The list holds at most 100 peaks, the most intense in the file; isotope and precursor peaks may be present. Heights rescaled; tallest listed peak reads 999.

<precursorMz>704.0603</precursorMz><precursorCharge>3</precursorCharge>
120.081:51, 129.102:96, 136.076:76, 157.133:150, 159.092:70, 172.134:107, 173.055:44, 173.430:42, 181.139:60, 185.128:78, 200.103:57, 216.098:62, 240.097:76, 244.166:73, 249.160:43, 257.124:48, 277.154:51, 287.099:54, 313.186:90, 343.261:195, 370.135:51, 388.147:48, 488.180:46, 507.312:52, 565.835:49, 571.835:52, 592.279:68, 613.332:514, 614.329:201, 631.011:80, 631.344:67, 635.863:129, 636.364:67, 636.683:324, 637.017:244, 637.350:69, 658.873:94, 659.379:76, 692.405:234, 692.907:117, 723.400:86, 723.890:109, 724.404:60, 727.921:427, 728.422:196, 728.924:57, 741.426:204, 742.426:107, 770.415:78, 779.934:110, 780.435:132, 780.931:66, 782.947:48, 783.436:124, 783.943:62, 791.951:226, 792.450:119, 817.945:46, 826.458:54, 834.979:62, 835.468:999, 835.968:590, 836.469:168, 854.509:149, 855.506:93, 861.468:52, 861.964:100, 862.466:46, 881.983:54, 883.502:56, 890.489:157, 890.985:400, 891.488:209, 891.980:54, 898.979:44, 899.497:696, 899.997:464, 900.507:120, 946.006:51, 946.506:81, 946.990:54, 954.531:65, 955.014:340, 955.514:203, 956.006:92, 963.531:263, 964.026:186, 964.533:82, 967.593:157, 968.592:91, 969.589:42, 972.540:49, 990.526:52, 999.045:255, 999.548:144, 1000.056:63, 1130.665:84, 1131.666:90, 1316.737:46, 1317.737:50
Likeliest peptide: LAQQSQALQELISELDR(+6.02)R(+6.02)
Match probability: 0.99
Could also be: n/a
Modified residues: a heavy SILAC label on R17 and a heavy SILAC label on R18; Cleavages seen: 12 of 17; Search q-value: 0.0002; From protein: E3 ubiquitin-protein ligase TRIM21 (TRIM21, P19474); Residues: 218-235; Residues whose order the peaks leave open: L11-D16
Assignments:
157.13 → a2
172.13 → y2^2
181.14 → y1
185.13 → b2
200.10 → int. AQ
216.10 → int. QS
257.12 → int. QQ
313.19 → b3
343.26 → y2
507.31 → y8^2
571.84 → y9^2
635.86 → y10^2
636.36 → y10^2 isotope
692.41 → y11^2
692.91 → y11^2 isotope
727.92 → y12^2
728.42 → y12^2 isotope
728.92 → y12^2 2nd isotope
770.42 → y6-NH3
782.95 → y13-H2O^2
783.44 → y13-NH3^2
783.94 → y13-NH3^2 isotope
791.95 → y13^2
792.45 → y13^2 isotope
826.46 → y14-H2O^2
835.47 → y14^2
835.97 → y14^2 isotope
836.47 → y14^2 2nd isotope
883.50 → y7-NH3
890.49 → y15-H2O^2
890.99 → y15-NH3^2
891.49 → y15-NH3^2 isotope
899.50 → y15^2
900.00 → y15^2 isotope
954.53 → y16-H2O^2
955.01 → y16-NH3^2
955.51 → y16-NH3^2 isotope
963.53 → y16^2
964.03 → y16^2 isotope
964.53 → y16^2 2nd isotope
990.53 → y17-NH3^2
999.05 → y17^2
999.55 → y17^2 isotope
1000.06 → y17^2 2nd isotope

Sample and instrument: Taxon: Homo sapiens. Recorded for this sample: strain: HEK293T; material: cells; extract: FLAG pull-down of PP7-tagged RNA. Enzyme: trypsin. Mass spectrometer Orbitrap Fusion, fragmentation HCD.